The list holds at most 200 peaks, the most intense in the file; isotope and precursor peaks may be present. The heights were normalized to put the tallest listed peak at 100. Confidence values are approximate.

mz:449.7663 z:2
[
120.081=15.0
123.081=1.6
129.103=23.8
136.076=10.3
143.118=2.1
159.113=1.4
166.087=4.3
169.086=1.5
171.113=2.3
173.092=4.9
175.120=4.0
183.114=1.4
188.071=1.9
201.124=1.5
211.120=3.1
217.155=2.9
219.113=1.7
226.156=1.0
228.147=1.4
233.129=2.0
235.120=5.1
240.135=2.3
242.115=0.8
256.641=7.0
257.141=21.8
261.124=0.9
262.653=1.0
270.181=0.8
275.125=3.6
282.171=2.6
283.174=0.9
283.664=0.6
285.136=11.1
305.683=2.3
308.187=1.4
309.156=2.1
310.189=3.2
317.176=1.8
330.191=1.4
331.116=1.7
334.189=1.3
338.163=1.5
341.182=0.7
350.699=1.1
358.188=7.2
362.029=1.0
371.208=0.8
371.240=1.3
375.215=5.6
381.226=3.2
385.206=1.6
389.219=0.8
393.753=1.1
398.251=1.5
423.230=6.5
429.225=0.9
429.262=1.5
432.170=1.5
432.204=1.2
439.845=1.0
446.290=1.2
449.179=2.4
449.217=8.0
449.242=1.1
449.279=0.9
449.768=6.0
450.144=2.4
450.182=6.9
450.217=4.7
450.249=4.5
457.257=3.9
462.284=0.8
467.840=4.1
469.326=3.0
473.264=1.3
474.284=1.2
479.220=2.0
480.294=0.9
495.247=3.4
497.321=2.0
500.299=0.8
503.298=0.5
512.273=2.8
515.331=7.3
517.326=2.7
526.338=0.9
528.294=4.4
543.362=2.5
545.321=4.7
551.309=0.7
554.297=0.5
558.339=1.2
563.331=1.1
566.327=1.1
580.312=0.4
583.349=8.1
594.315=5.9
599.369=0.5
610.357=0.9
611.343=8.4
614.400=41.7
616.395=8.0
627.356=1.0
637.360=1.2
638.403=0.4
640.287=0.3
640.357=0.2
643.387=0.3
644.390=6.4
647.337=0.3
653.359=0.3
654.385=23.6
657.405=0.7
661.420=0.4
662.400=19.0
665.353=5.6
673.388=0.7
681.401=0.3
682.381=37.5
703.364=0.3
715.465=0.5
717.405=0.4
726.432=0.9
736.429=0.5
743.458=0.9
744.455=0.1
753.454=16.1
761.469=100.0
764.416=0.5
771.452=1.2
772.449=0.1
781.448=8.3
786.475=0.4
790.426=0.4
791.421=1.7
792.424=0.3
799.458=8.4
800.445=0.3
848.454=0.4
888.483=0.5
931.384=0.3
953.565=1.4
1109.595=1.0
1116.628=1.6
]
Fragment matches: y2 +VV 217.155 | y5 +RVA 543.362 | y6 +A 614.400 | y7 +F 761.469 | b2 +HF 285.136 | b4 +AR 512.273 | b4^2+ 256.641 | b5 +V 611.343 | b6 +A 682.381 | b7 +V 781.448 | y3-H2O 270.181 | y5-NH3 526.338 | b3-H2O 338.163 | b4-NH3 495.247 | b5-NH3 594.315 | b6-NH3 665.353 | b7-NH3 764.416 | a2 257.141 | a5 583.349 | a6 654.385 | a7 753.454 | precursor^2+ 449.768 | internal VA-CO 143.118 | internal VA 171.113 | internal FA 219.113 | internal AR 228.147 | internal FAR 375.215 | internal ARVA 398.251 | internal FARV 474.284 | immonium F 120.081
Best hit: HFARVAVV
Confidence: almost certain, 99%
Modifications: none | Share of listed intensity explained: 57% | Bonds covered: 7 of 7 | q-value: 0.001 | Protein match: Collagen alpha-3(VI) chain (COL6A3, P12111) | Precursor neutral mass: 897.518 Da

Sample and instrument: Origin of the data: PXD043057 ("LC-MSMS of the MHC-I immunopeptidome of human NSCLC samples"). Sample from Homo sapiens. Recorded for this sample: material: lung tumor tissue; clinical group: non-small cell lung carcinoma; extract: MHC class I immunoprecipitation (W6/32), eluted peptides. The spectra come from peptides that were not subjected to protease digestion. Data acquired on orbitrap.